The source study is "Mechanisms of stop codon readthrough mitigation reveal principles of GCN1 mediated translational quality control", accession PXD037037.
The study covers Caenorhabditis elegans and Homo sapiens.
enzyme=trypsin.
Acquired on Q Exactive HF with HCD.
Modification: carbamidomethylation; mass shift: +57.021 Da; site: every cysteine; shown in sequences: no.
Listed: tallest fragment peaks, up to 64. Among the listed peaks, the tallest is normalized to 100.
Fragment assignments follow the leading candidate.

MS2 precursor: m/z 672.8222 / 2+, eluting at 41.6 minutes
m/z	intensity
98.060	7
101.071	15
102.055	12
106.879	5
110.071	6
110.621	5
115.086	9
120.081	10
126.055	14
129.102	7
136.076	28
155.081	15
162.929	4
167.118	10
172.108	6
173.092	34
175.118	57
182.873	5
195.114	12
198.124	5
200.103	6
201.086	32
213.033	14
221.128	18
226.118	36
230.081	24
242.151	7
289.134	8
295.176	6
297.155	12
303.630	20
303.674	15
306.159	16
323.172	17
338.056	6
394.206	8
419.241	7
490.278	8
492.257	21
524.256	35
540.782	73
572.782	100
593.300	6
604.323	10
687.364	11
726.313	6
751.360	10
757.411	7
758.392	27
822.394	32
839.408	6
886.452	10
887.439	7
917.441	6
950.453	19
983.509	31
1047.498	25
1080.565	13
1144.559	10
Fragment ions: {"175.118": "y1", "306.159": "y2", "419.241": "y3", "490.278": "y4", "604.323": "y5", "751.360": "y6", "822.394": "y7", "950.453": "y8", "1047.498": "y9", "524.256": "y9²⁺", "1144.559": "y10", "572.782": "y10²⁺", "201.086": "b2", "289.134": "y2-NH3", "687.364": "y6-CH4SO", "758.392": "y7-CH4SO", "886.452": "y8-CH4SO", "983.509": "y9-CH4SO", "492.257": "y9-CH4SO²⁺", "1080.565": "y10-CH4SO", "540.782": "y10-CH4SO²⁺", "173.092": "a2", "167.118": "int(PP-CO)", "172.108": "int(QA-CO)", "195.114": "int(PP)", "198.124": "int(PQ-CO)", "200.103": "int(QA)", "226.118": "int(PQ)", "297.155": "int(PQA)", "323.172": "int(PPQ)", "394.206": "int(PPQA)", "101.071": "imm Q", "102.055": "imm E"}
Putative peptide: AEPPQAM[+15.9949]NALMR
Estimated confidence: firm
Monoisotopic mass: 1343.6326 Da; Bonds covered: 10 of 11; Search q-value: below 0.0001; Organism: Homo sapiens; Order not shown by the fragments: A1-E2